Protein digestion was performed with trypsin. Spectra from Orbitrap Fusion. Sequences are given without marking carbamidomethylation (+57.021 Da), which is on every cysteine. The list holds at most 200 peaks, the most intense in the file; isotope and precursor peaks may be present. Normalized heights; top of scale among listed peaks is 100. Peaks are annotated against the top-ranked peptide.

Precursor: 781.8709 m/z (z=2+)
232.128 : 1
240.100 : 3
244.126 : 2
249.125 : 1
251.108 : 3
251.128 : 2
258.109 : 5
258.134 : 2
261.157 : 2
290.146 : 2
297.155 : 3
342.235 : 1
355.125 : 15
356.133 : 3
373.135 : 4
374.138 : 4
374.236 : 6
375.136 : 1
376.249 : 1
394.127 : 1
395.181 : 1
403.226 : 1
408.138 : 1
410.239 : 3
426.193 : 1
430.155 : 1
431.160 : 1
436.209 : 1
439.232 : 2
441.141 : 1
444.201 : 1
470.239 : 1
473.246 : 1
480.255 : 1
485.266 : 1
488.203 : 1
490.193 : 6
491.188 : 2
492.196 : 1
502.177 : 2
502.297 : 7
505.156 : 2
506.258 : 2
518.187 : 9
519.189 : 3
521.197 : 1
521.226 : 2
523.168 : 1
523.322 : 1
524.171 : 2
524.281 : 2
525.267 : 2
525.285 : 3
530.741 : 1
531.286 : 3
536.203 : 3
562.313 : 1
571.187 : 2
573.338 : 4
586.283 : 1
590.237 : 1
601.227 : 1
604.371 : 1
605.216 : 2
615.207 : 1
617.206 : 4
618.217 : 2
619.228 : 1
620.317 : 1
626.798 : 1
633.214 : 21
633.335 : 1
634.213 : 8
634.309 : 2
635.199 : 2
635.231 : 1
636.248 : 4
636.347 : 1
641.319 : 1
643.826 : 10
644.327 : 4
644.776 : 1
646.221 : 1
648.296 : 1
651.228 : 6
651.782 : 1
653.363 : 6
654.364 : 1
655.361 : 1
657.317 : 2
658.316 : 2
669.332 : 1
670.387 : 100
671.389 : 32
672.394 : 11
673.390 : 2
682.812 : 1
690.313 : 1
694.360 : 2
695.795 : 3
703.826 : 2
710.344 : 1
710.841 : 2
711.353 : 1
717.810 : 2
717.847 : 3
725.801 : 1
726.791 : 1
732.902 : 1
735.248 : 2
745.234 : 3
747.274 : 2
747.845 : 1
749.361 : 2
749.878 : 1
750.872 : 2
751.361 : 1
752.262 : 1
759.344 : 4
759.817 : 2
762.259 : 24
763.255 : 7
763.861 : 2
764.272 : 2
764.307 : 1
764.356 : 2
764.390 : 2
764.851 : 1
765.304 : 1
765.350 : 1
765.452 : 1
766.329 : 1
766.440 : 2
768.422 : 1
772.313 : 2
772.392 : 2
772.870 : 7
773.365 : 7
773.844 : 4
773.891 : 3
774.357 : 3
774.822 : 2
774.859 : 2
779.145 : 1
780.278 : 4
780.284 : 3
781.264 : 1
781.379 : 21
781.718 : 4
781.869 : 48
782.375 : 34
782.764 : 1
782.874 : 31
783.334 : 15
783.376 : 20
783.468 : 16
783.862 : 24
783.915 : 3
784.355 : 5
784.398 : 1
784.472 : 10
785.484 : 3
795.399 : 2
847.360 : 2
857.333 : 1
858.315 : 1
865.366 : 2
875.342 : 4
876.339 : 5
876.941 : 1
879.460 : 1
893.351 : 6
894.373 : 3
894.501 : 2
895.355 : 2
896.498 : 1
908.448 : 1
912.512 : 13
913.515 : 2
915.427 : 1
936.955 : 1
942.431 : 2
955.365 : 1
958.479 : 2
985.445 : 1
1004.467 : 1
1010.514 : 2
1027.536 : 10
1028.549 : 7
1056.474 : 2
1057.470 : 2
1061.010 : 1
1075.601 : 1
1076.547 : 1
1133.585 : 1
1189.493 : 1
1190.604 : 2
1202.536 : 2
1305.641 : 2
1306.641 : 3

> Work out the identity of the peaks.
y2 +NK	261.157
y3 +I	374.236
y4 +Q	502.297
y5 +A	573.338
y6 +P	670.387
y8 +EL	912.512
y9 +D	1027.536
y10 +Y	1190.604
y11 +D	1305.641
b2 +EQ	258.109
b3 +D	373.135
b4 +Y	536.203
b5 +D	651.228
b7 +EL	893.351
b10 +PAQ	1189.493
y2-NH3	244.126
y4-NH3	485.266
y6-NH3	653.363
y7-NH3	766.440
y8-H2O	894.501
y9-NH3	1010.514
b2-H2O	240.100
b3-H2O	355.125
b4-H2O	518.187
b5-H2O	633.214
b6-H2O	762.259
b7-H2O	875.342
b7-NH3	876.339
p-H2O^2+	772.870
p^2+	781.869
int. PAQ	297.155
int. DYD	394.127
int. YDE	408.138
int. LPAQ	410.239
int. YDEL	521.226
int. DYDE	523.168
int. PAQIN	524.281
b4-H2O isotope	519.189
b5-H2O isotope	634.213
y6-NH3 isotope	654.364
y6 isotope	671.389
y6 2nd isotope	672.394
p-H2O^2+ isotope	773.365
p^2+ isotope	782.375
p^2+ 2nd isotope	782.874
p^2+ 3rd isotope	783.376
y8 isotope	913.515
y11 isotope	1306.641

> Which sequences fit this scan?
EQDYDELPAQINK (0.99)
Likely interfering peptide: FTSGINM[+15.9949]TYQDIR (2+), giving b2 249.125, b5 506.258, y4 531.286, y6 795.399, y7 942.431, y8 1056.474